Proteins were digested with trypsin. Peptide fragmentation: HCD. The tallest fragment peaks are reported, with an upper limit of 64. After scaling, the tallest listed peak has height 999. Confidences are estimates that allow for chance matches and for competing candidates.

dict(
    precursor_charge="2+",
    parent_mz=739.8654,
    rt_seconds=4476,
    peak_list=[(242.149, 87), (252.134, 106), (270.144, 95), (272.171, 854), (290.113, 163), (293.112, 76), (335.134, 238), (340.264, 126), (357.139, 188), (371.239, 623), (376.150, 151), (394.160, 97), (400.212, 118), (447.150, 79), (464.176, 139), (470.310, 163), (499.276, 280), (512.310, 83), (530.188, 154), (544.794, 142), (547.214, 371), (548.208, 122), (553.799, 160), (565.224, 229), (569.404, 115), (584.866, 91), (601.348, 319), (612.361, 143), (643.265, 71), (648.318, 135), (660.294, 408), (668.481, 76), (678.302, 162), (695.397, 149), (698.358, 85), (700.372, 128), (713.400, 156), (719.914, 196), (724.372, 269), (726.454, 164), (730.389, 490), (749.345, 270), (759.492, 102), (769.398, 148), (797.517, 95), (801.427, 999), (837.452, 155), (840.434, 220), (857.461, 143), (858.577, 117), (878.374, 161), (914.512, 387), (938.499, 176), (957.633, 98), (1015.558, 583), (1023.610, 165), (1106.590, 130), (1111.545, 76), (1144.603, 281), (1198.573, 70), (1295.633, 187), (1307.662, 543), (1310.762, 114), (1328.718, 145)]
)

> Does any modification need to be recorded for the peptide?
Yes. Modification list: carbamylation on the N-terminus.

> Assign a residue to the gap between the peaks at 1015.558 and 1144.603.
The gap amounts to 129.045; the matching residue is glutamate (E) at residue mass 129.043.

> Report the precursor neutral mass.
First m/z − 1.00728, then × 2: 1477.716 Da.

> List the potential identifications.
(carb)-QYETLAEMVVPR
Est. probability: 0.99

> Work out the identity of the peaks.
{"y2": 272.17, "int(YE)": 293.11, "b2": 335.13, "y3": 371.24, "int(YET-H2O)": 376.15, "int(YET)": 394.16, "b3-NH3": 447.15, "b3": 464.18, "y4": 470.31, "y9-H2O^2": 499.28, "b4-H2O": 547.21, "b4": 565.22, "y5": 601.35, "b5-H2O": 660.29, "b5": 678.30, "y6": 730.39, "b6": 749.35, "y7": 801.43, "y8": 914.51, "y9": 1015.56, "y10": 1144.60, "y11": 1307.66}